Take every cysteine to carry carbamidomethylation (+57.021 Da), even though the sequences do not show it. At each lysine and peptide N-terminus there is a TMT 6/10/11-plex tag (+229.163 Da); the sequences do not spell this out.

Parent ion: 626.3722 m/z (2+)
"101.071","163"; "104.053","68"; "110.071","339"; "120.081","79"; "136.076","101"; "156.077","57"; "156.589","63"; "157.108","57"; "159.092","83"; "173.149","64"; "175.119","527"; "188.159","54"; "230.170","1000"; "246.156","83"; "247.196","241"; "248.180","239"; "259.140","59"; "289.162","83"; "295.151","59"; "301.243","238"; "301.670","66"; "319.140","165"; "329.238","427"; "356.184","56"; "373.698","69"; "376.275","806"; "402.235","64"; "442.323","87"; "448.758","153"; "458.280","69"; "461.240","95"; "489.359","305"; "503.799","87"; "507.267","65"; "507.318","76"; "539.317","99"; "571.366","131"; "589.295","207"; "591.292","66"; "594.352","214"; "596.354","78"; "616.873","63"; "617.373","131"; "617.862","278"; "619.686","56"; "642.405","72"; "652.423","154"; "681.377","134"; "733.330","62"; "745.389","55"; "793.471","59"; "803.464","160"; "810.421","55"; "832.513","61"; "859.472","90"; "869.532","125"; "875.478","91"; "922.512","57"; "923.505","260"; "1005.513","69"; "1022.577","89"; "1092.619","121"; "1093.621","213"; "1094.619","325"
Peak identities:
ion	m/z
y1 +R	175.119
y2 +A	246.156
y6	681.377
y7 +E	810.421
y8 +I	923.505
b1 +V	329.238
b2 +I	442.323
b3 +E	571.366
b4 +A	642.405
b6 +LN	869.532
b7++ +H	503.799
b8++ +A	539.317
y1-H2O	157.108
a1	301.243
prec-H2O++	617.373
prec-NH3++	617.862
immonium H	110.071
whole tag	230.170
Suggested sequence: VIEALNHAR - 0.99
Chemical formula: C52[13C]4H95N16[15N]O15
Monoisotopic mass: 1250.7298 Da
Matched intensity: 42%
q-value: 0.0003
Source protein: Bacterioferritin (DQK91_16975, A0A6P1ZEG7)
Residues: 10-18
Species: Oceanidesulfovibrio marinus
Precursor neutral mass: 1250.730 Da
Order not shown by the fragments: L5-N6

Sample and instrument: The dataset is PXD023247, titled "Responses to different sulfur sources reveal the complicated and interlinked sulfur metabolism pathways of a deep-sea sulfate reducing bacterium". The biological source of the sample is Oceanidesulfovibrio marinus. Conditions of this sample: run type: fraction series; strain: CS1; material: cells. Enzyme used for proteolysis: trypsin. The fragmentation method was HCD, and the measurements were made on Q Exactive Plus.